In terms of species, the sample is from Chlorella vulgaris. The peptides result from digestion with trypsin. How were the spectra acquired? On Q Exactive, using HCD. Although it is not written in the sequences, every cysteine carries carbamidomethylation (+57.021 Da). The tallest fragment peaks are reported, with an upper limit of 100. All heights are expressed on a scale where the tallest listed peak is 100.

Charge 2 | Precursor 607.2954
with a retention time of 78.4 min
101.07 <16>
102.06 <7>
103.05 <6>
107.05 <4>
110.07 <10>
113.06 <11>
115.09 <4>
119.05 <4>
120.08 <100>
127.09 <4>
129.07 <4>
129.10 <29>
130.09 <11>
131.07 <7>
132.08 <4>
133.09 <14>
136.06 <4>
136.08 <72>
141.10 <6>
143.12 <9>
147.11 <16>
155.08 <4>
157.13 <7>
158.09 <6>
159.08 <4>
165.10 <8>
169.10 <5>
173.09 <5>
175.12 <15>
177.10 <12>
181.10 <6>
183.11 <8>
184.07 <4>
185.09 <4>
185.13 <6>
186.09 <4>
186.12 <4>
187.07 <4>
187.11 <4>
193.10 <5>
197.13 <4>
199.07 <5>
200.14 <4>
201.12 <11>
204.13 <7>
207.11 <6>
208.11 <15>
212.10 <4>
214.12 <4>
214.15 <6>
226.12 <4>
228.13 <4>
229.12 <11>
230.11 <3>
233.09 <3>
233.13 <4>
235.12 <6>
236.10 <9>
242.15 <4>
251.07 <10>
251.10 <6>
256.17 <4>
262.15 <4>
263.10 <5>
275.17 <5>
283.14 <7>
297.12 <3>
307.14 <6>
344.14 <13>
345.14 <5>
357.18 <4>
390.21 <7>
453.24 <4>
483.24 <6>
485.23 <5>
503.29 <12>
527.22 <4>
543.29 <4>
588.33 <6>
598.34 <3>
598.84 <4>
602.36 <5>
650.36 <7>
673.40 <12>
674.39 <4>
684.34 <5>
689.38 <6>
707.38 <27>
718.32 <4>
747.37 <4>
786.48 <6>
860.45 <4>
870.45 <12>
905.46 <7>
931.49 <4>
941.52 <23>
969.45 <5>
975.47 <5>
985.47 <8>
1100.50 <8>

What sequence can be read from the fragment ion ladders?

Charge 2+ and m/z 607.2954 put the neutral mass of the precursor at 1212.576 Da.

Series: y; read from: C-terminus; start: water plus a proton (19.018):
y1 175.12: +156.10 = R
y2 262.15: +87.03 = S
y3 390.21: +128.06 = Q
y4 503.29: +113.08 = L/I
y5 650.36: +147.07 = F
y6 707.38: +57.02 = G
y7 870.45: +163.07 = Y
y8 985.47: +115.02 = D
y9 1100.50: +115.03 = D
The gap from the last y ion to the whole peptide (MH+) is 113.08, which corresponds to L/I

From a start of one proton (1.007), the b ions read from the N-terminal end:
b2 229.12: +228.11 = a mass that would fit D + L/I, or E + V, or M + P
b3 344.14: +115.02 = D

The matching sequence is LDDYGFIQSR, which has a calculated mass of 1212.578 Da. The steps do not tell L from I, so the letters chosen there are not shown by the ladders.

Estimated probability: 99%
Fragment ions: Imm-Q at 101.07 | Imm-F at 120.08 | Imm-Y at 136.08 | y1-NH3 at 158.09 | y1 at 175.12 | a2 at 201.12 | b2 at 229.12 | y2 at 262.15 | b3 at 344.14 | y3 at 390.21 | y4 at 503.29 | y5 at 650.36 | y6 at 707.38 | y7 at 870.45 | y8 at 985.47 | y9 at 1100.50